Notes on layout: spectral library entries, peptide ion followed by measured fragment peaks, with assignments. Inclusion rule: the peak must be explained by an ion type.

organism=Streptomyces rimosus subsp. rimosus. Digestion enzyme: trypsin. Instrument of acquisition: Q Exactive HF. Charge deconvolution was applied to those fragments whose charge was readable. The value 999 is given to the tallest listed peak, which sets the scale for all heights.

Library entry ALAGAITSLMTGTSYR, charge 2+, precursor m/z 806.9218
	129.066(20) (int. AG)
	136.076(37) (Y immonium)
	157.134(196) (a2+)
	175.120(110) (y1+)
	185.129(200) (b2+)
	187.145(25) (int. IT-CO)
	197.129(46) (int. IT-H2O)
	200.104(116) (int. AGA)
	215.140(50) (int. IT)
	242.151(49) (int. LAG)
	256.166(60) (b3+)
	285.193(85) (a4+)
	313.188(190) (b4+)
	338.184(18) (y2+)
	356.231(209) (a5+)
	384.226(270) (b5+)
	425.213(23) (y3+)
	469.317(41) (a6+)
	497.311(36) (b6+)
	526.264(22) (y4+)
	583.285(117) (y5+)
	684.331(178) (y6+)
	815.373(323) (y7+)
	928.458(201) (y8+)
	1015.490(405) (y9+)
	1098.527(61) (y10-H2O+)
	1116.538(999) (y10+)
	1211.613(21) (y11-H2O+)
	1229.625(447) (y11+)
	1300.656(88) (y12+)
	1357.685(223) (y13+)
	1428.720(140) (y14+)
Confidence: 99%

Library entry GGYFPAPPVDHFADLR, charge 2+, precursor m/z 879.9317
	245.129(12) (int. FP)
	250.119(10) (a3+)
	266.151(14) (int. PAP)
	278.114(205) (b3+)
	288.204(237) (y2+)
	316.166(15) (int. FPA)
	397.188(53) (a4+)
	409.209(30) (int. PPVD)
	425.183(24) (b4+)
	494.242(27) (a5+)
	522.238(26) (b5+)
	565.279(39) (a6+)
	574.798(12) (y10-H2O++)
	593.274(29) (b6+)
	621.336(14) (y5+)
	758.396(148) (y6+)
	873.423(27) (y7+)
	1069.546(151) (y9+)
	1148.584(11) (y10-H2O+)
	1149.573(14) (y10-NH3+)
	1166.599(999) (y10+)
	1237.637(111) (y11+)
	1334.689(519) (y12+)
	1471.669(31) (b14+)
	1481.758(40) (y13+)
Confidence: 99%

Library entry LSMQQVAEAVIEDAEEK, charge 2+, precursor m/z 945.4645
	147.113(57) (y1+)
	171.113(62) (int. VA)
	187.072(116) (int. DA)
	201.088(87) (int. AE)
	201.124(122) (b2+)
	228.135(174) (int. QV)
	257.125(135) (int. QQ)
	260.107(192) (int. MQ)
	276.156(88) (y2+)
	314.151(80) (b3-H2O+)
	347.141(104) (int. SMQ)
	371.194(89) (int. VAEA)
	387.191(60) (y3-H2O+)
	388.165(120) (int. MQQ)
	460.224(96) (b4+)
	475.198(63) (int. SMQQ)
	476.239(255) (y4+)
	571.258(64) (b5-NH3+)
	588.283(108) (b5+)
	591.261(197) (y5+)
	720.305(271) (y6+)
	833.390(469) (y7+)
	932.459(214) (y8+)
	1003.497(323) (y9+)
	1114.526(57) (y10-H2O+)
	1132.541(317) (y10+)
	1203.584(999) (y11+)
	1302.647(415) (y12+)
	1413.673(129) (y13-NH3+)
	1430.704(175) (y13+)
	1540.758(105) (y14-H2O+)
	1541.734(61) (y14-NH3+)
Confidence: 99%